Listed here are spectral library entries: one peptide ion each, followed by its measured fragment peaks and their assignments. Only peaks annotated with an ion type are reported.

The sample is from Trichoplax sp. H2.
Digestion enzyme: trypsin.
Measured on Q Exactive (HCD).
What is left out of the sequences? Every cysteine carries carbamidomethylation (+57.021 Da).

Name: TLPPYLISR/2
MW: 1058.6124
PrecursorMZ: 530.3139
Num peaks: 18
74.0608 41 a1
86.0968 999 L/I immonium
136.0755 154 Y immonium
175.1186 90 y1
187.1437 282 a2
197.1283 37 b2-H2O
199.1802 58 internal LI-CO
201.1225 33 internal IS
215.1385 69 b2
227.1752 19 internal LI
233.1290 19 internal PY-CO
261.1251 36 internal PY
294.1804 75 b3-H2O
374.7204 160 y6++
423.2466 501 y7++
651.3820 20 y5
748.4330 121 y6
845.4857 107 y7
How sure: almost certain